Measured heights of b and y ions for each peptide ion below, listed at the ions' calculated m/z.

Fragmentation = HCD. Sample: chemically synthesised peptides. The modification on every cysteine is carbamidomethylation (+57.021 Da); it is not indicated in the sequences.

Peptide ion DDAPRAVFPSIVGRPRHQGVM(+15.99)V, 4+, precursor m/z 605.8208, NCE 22
118.086 (53) = y1
231.061 (105) = b2
265.122 (53) = y2
302.098 (53) = b3
363.182 (131) = b7++
436.717 (184) = b8++
485.243 (26) = b9++
516.952 (999) = y14+++
565.975 (184) = y15+++
576.806 (526) = y10++
626.341 (158) = y11++
682.883 (105) = y12++
707.062 (184) = y19+++
719.387 (210) = b20+++
725.358 (368) = b7
726.399 (263) = y13++
730.741 (158) = y20+++
768.399 (315) = b21+++
774.925 (841) = y14++
848.459 (53) = y15++
872.426 (421) = b8

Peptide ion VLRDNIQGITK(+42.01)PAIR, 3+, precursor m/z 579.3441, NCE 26
175.119 (30) = y1
213.160 (10) = b2
228.650 (80) = y4++
299.669 (20) = b5++
313.703 (70) = y5++
356.211 (80) = b6++
359.240 (10) = y3
364.227 (190) = y6++
369.261 (10) = b3
420.240 (100) = b7++
420.769 (60) = y7++
448.751 (170) = b8++
456.293 (729) = y4
505.293 (30) = b9++
513.309 (60) = y9++
555.817 (70) = b10++
598.331 (200) = b5
626.398 (250) = y5
711.415 (350) = b6
727.446 (999) = y6
762.436 (50) = y13++
818.978 (30) = y14++
839.473 (190) = b7
840.530 (100) = y7
896.495 (509) = b8
897.552 (739) = y8
1009.579 (150) = b9
1025.610 (80) = y9
1110.627 (50) = b10
1280.732 (10) = b11

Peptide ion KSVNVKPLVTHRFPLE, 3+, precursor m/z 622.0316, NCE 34
148.060 (456) = y1
216.134 (130) = b2
261.145 (109) = y2
315.203 (65) = b3
358.197 (152) = y3
377.235 (43) = b7++
399.716 (152) = y6++
429.246 (43) = b4
433.777 (87) = b8++
450.240 (152) = y7++
499.775 (87) = y8++
505.266 (109) = y4
528.314 (282) = b5
556.317 (43) = y9++
604.843 (348) = y10++
656.409 (196) = b6
661.367 (282) = y5
668.890 (239) = y11++
680.415 (65) = b12++
718.425 (43) = y12++
753.949 (87) = b13++
775.446 (87) = y13++
798.426 (521) = y6
824.980 (130) = y14++
868.496 (261) = y15++
899.473 (890) = y7
998.542 (413) = y8
1111.626 (109) = y9
1208.679 (999) = y10
1336.774 (87) = y11

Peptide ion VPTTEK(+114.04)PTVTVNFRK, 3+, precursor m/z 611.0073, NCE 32
147.113 (160) = y1
197.128 (150) = b2
298.176 (60) = b3
303.214 (40) = y2
332.200 (50) = y5++
382.724 (170) = y6++
432.259 (40) = y7++
450.282 (70) = y3
484.756 (80) = b8++
528.266 (60) = b5
531.309 (150) = y9++
564.325 (480) = y4
652.378 (170) = y10++
663.394 (440) = y5
716.899 (50) = y11++
764.441 (999) = y6
767.423 (170) = y12++
770.404 (150) = b6
817.947 (200) = y13++
863.510 (290) = y7
866.473 (160) = y14++
867.457 (40) = b7
964.557 (130) = y8
968.505 (60) = b8
1061.610 (769) = y9
1303.748 (40) = y10
1432.791 (20) = y11

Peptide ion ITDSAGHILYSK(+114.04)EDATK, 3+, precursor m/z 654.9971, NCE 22
147.113 (10) = y1
215.139 (230) = b2
248.160 (10) = y2
319.198 (30) = y3
330.166 (20) = b3
398.203 (20) = b8++
417.198 (30) = b4
434.225 (20) = y4
446.722 (40) = y7++
454.745 (30) = b9++
528.254 (40) = y8++
563.267 (30) = y5
584.796 (10) = y9++
641.338 (10) = y10++
682.315 (20) = b7
700.862 (10) = b12++
709.867 (10) = y11++
738.378 (80) = y12++
773.897 (70) = y13++
795.400 (30) = b8
805.405 (30) = y6
817.413 (200) = y14++
822.897 (20) = b14++
874.926 (999) = y15++
892.437 (70) = y7
908.484 (50) = b9
908.939 (20) = b16++
925.450 (679) = y16++
1055.500 (60) = y8
1071.547 (20) = b10
1168.584 (30) = y9

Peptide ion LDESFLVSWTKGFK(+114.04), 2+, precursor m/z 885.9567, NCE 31
229.118 (180) = b2
261.156 (350) = y1
358.161 (110) = b3
408.224 (80) = y2
445.193 (130) = b4
465.246 (110) = y3
592.261 (210) = b5
593.341 (260) = y4
694.388 (320) = y5
705.345 (130) = b6
880.468 (280) = y6
891.446 (40) = b8
967.500 (999) = y7
1066.568 (579) = y8
1179.652 (350) = y9
1326.720 (100) = y10
1413.753 (60) = y11
1510.758 (70) = b13

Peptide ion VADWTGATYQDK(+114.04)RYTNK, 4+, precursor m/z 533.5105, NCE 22
147.113 (40) = y1
171.113 (340) = b2
261.156 (30) = y2
286.140 (60) = b3
308.507 (120) = y6+++
443.890 (80) = y9+++
462.257 (170) = y6++
472.219 (30) = b4
477.572 (200) = y10+++
501.251 (100) = y11+++
519.770 (70) = y7++
520.258 (130) = y12+++
525.267 (40) = y4
553.941 (90) = y13+++
573.267 (30) = b5
583.799 (260) = y8++
615.967 (230) = y14+++
630.288 (120) = b6
654.310 (500) = y15+++
665.331 (430) = y9++
677.989 (390) = y16+++
701.325 (70) = b7
715.855 (649) = y10++
751.373 (270) = y11++
779.884 (999) = y12++
830.408 (919) = y13++
923.448 (90) = y14++
980.961 (20) = y15++